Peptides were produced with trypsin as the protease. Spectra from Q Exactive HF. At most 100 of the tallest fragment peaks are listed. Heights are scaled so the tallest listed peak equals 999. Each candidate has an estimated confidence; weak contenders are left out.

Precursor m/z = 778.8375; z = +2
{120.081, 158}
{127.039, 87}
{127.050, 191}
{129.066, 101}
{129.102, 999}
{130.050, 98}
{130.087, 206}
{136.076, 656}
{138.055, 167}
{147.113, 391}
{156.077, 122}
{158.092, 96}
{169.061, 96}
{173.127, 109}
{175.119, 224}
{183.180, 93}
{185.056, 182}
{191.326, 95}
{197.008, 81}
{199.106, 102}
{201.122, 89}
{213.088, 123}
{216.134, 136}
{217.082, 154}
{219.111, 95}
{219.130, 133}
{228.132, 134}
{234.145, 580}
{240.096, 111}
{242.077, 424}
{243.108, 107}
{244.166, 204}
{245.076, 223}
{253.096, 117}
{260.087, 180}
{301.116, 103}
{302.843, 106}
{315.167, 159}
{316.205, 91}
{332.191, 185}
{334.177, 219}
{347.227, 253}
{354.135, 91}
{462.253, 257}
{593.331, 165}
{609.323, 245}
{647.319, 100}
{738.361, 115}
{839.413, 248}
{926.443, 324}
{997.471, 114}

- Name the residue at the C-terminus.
  K, lysine.

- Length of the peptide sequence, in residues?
  Its length is 15 residues.

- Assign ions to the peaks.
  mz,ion
120.081,imm F
127.050,b2-18
129.102,y1-18
130.087,y1-17
147.113,y1
216.134,y2-18
234.145,y2
242.077,b3-18
243.108,internal GNA
260.087,b3
301.116,internal EGN
347.227,y3
462.253,y4
609.323,y5
738.361,y6
839.413,y7
926.443,y8
997.471,y9

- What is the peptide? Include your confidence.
  GSDEGNASTEFDISK - 99%

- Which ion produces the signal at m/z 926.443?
  At m/z 926.443 the ion is y8, which denotes the last 8 residues (STEFDISK), charge 1+.

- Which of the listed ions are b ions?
  b3.

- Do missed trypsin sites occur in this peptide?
  None were missed.